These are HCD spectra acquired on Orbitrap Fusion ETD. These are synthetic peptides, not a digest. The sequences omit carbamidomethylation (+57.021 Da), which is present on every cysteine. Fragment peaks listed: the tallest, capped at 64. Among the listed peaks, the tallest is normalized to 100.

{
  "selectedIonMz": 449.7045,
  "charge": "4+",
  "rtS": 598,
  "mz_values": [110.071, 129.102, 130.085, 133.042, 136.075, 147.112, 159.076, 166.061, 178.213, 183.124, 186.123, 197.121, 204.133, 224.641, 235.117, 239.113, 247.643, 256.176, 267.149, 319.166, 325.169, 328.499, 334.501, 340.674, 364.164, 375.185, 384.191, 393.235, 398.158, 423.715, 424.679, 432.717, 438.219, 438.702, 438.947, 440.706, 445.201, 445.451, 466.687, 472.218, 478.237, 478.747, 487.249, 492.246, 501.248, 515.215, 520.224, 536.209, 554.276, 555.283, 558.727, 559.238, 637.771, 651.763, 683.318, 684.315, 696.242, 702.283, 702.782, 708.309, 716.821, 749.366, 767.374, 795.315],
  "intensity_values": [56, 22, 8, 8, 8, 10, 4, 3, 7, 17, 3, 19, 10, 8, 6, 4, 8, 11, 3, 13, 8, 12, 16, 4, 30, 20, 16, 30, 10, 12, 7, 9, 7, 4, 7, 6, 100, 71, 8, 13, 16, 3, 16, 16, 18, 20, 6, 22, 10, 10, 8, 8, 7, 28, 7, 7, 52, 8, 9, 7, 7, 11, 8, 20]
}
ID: RVHTGESPHVCGDCGK, 99%
Formula: C71H114N26O25S2 | Calculated mass: 1794.7890 Da | Error: -0.1 ppm | Bond coverage: 12 of 15 | Precursor neutral mass: 1794.789 Da | Residues whose order the peaks leave open: R1-V2, G5-E6, G12-D13
Fragment ions: 110.071 is imm(H), 129.102 is y1-H2O, 130.085 is y1-NH3, 133.042 is imm(C(cam)), 147.112 is y1, 159.076 is int. TG, 186.123 is y2-H2O, 197.121 is b3^2, 204.133 is y2, 235.117 is int. PH, 239.113 is int. HT, 247.643 is b4^2, 256.176 is b2, 267.149 is b5-H2O^2, 334.501 is b9^3, 340.674 is b6^2, 364.164 is y3, 375.185 is b7-H2O^2, 384.191 is b7^2, 393.235 is b3, 398.158 is y7^2, 423.715 is b8-H2O^2, 432.717 is b8^2, 445.201 is precursor-H2O^4, 445.451 is precursor-NH3^4, 466.687 is y8^2, 492.246 is b9-H2O^2, 501.248 is b9^2, 515.215 is y9^2, 536.209 is y5, 558.727 is y10^2, 559.238 is y10^2 isotope, 651.763 is y12^2, 696.242 is y6, 702.283 is y13^2, 702.782 is y13^2 isotope, 708.309 is b13-NH3^2, 716.821 is b13^2, 749.366 is b7-H2O, 767.374 is b7, 795.315 is y7